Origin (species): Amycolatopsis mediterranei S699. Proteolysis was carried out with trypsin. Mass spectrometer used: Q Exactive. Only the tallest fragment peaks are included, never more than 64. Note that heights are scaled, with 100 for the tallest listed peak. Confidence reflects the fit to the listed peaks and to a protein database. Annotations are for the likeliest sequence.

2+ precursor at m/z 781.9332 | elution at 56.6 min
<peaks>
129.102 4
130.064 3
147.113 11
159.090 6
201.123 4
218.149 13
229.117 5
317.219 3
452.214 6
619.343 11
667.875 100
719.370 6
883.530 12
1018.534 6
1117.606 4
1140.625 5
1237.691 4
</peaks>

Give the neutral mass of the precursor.
It comes to 1561.852 Da, via (m/z − 1.00728) × 2.

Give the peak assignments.
147.11 = y1, 218.15 = y2, 317.22 = y3, 883.53 = y8, 1140.63 = y11, 1237.69 = y12, 619.34 = y12^2, 667.88 = y13^2, 229.12 = b2, 129.10 = y1-H2O, 201.12 = a2, 452.21 = int PPGAE, 159.09 = W immonium

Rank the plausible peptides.
VEPPGAEPVAWLVAK
Assignment confidence: confident, 99%